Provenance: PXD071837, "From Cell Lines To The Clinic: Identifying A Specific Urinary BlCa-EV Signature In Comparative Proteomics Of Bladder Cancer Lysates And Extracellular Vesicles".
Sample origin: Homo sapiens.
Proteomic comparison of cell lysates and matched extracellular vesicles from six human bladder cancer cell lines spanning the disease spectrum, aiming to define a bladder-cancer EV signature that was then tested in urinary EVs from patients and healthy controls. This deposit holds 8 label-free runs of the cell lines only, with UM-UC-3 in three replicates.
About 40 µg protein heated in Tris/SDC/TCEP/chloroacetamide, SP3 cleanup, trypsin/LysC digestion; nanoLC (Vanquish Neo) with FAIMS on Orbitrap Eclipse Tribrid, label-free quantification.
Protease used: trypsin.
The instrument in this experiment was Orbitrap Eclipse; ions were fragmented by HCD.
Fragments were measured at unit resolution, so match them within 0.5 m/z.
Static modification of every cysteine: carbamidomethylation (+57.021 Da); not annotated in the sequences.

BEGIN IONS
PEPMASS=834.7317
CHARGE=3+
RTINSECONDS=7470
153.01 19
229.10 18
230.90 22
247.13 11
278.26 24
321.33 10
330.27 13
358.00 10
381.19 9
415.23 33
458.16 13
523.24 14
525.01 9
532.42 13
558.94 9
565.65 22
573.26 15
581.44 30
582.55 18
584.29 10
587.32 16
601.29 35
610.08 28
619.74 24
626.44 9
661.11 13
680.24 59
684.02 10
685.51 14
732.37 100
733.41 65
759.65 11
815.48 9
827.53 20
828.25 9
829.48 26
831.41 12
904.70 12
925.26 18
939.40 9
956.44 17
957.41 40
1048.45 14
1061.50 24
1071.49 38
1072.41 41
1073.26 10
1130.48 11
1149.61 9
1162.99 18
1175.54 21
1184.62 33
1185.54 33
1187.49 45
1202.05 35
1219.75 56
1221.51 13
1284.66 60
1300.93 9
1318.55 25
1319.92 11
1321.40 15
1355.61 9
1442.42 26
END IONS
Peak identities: y2 278.26; y5 581.44; y6 680.24; y7 827.53; y8 956.44; y9 1071.49; y10 1184.62; b2 229.10; b4 415.23; b7 732.37; b8 829.48; b10 1061.50; b12 1219.75; b13 1318.55; y8-NH3 939.40; b12-H2O²⁺ or b6-H2O 601.29
Possible peptides:
- MPSVGFIPMTSAVIDEFVGDMMK 99%
Modifications: none | Molecular formula: C111H176N24O33S4 | Calculated mass: 2501.1714 Da | Mass error: +0.7 ppm | Intensity explained: 38% | Species: Homo sapiens